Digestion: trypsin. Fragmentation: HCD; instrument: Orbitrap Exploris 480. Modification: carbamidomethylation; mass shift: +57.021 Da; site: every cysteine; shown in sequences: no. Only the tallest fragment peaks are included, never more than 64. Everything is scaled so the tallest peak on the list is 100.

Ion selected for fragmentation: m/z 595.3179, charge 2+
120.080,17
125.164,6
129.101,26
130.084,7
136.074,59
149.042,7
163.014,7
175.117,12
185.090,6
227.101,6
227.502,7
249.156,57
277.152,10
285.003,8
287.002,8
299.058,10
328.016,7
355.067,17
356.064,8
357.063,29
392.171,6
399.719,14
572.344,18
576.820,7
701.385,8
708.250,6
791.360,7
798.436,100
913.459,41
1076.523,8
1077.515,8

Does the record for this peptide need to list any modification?
None.

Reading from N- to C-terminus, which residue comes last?
Residue: arginine (R).

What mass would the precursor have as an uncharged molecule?
Take the m/z, subtract 1.00728, multiply what remains by 2, and you get 1188.621 Da.

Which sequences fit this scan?
LYDPENAVLR
P(correct): 90%

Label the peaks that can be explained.
798.436 → y7
136.074 → imm Y
249.156 → a2
913.459 → y8
572.344 → y5
399.719 → y7++
175.117 → y1
277.152 → b2
701.385 → y6
1076.523 → y9
227.101 → int. PE

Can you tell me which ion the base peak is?
The signal at m/z 798.436 corresponds to y7, namely the last 7 residues (PENAVLR), charge 1+.

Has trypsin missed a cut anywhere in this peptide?
It has none.

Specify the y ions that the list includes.
y1, y5, y6, y7, y8 and y9.